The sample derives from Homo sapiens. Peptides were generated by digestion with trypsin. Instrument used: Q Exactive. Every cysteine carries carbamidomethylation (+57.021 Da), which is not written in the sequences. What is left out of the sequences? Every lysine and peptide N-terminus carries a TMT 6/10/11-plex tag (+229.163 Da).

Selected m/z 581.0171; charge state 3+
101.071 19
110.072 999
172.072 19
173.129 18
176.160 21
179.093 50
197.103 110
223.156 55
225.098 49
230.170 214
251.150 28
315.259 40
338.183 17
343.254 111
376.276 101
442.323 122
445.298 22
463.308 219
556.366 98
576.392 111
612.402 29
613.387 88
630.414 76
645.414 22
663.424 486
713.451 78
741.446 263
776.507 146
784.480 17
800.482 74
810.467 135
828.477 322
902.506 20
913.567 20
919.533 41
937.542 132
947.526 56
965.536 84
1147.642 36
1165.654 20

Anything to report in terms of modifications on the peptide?
No, nothing to report.

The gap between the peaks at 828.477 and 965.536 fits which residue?
Gap of 137.059 observed, consistent with residue mass 137.059 for histidine (H).

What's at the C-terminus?
Lysine [K].

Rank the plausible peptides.
LVNGQSHISLSK (very high)

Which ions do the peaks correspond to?
101.071 [immonium Q], 110.072 [immonium H], 172.072 [internal-NG], 197.103 [internal-SH-CO], 223.156 [internal-HI-CO], 225.098 [internal-SH], 230.170 [tag ion], 251.150 [internal-HI], 315.259 [a1+], 338.183 [internal-SHI], 343.254 [b1+], 376.276 [y1+], 442.323 [b2+], 445.298 [y2-H2O+], 463.308 [y2+], 556.366 [b3+], 576.392 [y3+], 613.387 [b4+], 645.414 [y4-H2O+], 663.424 [y4+], 713.451 [a5+], 741.446 [b5+], 776.507 [y5+], 800.482 [a6+], 810.467 [b6-H2O+], 828.477 [b6+], 913.567 [y6+], 937.542 [a7+], 947.526 [b7-H2O+], 965.536 [b7+], 1147.642 [b9-H2O+], 1165.654 [b9+]

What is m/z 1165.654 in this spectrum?
The m/z 1165.654 peak is b9+, meaning the first 9 residues (LVNGQSHIS), charge 1+.

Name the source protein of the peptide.
Complement C4-A (C4A, P0C0L4), residues 305 to 316 (other genes whose proteins hold it: 1).

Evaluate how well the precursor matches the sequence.
Using the theoretical m/z of 581.0173, one obtains an error of -0.3 ppm.